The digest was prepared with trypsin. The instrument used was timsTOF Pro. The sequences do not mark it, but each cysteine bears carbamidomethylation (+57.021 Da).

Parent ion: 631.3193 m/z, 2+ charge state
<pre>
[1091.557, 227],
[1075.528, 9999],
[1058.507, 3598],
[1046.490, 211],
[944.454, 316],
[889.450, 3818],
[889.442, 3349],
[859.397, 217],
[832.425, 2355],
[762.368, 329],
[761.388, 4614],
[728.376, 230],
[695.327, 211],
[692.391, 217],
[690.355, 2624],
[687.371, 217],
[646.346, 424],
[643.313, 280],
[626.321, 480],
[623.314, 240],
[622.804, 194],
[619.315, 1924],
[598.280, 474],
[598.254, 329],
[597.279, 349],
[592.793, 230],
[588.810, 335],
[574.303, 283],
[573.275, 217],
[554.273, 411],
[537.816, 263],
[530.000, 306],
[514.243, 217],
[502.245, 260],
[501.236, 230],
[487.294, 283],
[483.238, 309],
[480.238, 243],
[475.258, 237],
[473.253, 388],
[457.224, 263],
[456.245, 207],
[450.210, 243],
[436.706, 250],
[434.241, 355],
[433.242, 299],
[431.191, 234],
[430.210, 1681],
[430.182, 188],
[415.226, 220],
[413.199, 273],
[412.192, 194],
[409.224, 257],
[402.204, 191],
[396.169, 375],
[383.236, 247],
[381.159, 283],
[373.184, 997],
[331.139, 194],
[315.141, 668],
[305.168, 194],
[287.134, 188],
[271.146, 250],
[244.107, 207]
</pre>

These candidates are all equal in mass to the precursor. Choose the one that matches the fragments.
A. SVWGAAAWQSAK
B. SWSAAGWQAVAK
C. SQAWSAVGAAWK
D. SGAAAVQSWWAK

A
For the b and y ions, the match counts are 11 for A, 0 for B, 2 for C and 1 for D.

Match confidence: 0.99
Peak identities: 1075.528 (y10) | 761.388 (y7) | 889.450 (y9) | 1058.507 (y10-17) | 690.355 (y6) | 832.425 (y8) | 619.315 (y5) | 430.210 (b4) | 373.184 (b3) | 315.141 (int. WQ) | 554.273 (b6-18) | 483.238 (b5-18) | 433.242 (y4) | 643.313 (b7) | 436.706 (y9-17^2+) | 501.236 (b5) | 415.226 (y4-18) | 244.107 (int. WG) | 412.192 (b4-18) | 622.804 (p-17^2+) | 287.134 (int. QSA)